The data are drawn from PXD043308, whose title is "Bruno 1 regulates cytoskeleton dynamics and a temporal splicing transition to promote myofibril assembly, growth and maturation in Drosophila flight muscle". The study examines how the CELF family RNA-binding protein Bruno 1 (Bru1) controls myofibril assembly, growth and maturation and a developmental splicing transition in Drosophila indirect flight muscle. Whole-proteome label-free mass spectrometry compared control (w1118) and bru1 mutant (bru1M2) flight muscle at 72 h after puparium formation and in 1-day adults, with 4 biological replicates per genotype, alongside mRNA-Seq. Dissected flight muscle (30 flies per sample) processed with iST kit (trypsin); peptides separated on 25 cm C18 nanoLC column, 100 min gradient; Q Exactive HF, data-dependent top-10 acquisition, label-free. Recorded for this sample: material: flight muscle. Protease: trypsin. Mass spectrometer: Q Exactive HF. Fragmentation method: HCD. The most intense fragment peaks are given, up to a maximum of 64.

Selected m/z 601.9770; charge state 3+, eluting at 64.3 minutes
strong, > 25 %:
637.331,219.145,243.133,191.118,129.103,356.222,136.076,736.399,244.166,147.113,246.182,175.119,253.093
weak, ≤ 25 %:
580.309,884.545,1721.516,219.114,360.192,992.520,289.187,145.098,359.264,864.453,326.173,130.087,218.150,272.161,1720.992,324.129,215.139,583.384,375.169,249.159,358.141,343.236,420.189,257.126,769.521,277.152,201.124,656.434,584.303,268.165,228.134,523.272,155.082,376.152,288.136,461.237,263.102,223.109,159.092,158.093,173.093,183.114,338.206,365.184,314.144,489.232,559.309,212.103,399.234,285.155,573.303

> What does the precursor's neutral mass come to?
The neutral mass is 1802.909 Da, from (m/z − 1.00728) × 3.

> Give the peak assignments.
637.331: y(7); 191.118: a(2); 129.103: y(1)-H2O; 136.076: immonium Y; 736.399: y(8); 147.113: y(1); 580.309: y(6); 219.114: b(2); 360.192: y(8)-NH3++; 992.520: y(12); 289.187: y(3); 145.098: y(3)++; 864.453: y(10); 130.087: y(1)-NH3; 218.150: y(2); 272.161: y(3)-NH3; 257.126: GAGA internal; 201.124: y(2)-NH3; 228.134: VGA internal; 288.136: b(3)-H2O; 285.155: VGAG internal

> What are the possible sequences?
AFSYLMVGAGAVGGAYAAK
Assignment confidence: very strong, 99%
Next best: none